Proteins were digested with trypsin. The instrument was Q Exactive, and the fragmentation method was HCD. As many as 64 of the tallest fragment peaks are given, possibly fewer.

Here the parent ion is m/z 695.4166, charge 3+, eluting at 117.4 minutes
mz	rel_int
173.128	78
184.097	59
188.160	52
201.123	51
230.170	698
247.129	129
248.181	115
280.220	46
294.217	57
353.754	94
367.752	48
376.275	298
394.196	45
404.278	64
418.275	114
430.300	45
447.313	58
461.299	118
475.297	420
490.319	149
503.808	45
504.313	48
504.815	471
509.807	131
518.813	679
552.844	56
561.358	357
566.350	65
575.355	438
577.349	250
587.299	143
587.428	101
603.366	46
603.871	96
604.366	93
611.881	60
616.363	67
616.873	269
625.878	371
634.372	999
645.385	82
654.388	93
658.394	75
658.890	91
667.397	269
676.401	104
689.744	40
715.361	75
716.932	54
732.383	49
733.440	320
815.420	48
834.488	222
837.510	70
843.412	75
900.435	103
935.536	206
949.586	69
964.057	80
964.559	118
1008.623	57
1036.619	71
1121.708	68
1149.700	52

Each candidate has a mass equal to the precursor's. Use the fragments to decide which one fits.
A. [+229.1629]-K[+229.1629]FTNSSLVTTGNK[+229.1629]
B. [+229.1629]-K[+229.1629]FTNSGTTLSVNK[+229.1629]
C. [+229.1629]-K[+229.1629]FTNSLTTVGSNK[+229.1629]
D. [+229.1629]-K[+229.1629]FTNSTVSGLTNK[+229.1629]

Answer: C

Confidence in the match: secure, 99%
Peak identities: 376.275 [y1 +K[+229.1629]]; 490.319 [y2 +N]; 577.349 [y3 +S]; 634.372 [y4 +G]; 733.440 [y5 +V]; 834.488 [y6 +T]; 935.536 [y7 +T]; 587.428 [b1 +[+229.1629]-K[+229.1629]]; 294.217 [b1(2+)]; 367.752 [b2(2+) +F]; 418.275 [b3(2+) +T]; 949.586 [b4 +N]; 475.297 [b4(2+)]; 1036.619 [b5 +S]; 518.813 [b5(2+)]; 1149.700 [b6 +L]; 575.355 [b6(2+)]; 625.878 [b7(2+) +T]; 676.401 [b8(2+) +T]; 616.363 [y4-18]; 509.807 [b5-18(2+)]; 566.350 [b6-18(2+)]; 616.873 [b7-18(2+)]; 667.397 [b8-18(2+)]; 716.932 [b9-18(2+)]; 1008.623 [a5]; 1121.708 [a6]; 689.744 [prec-17(3+)]; 173.128 [internal-SL-28]; 201.123 [internal-SL]; 230.170 [intact tag]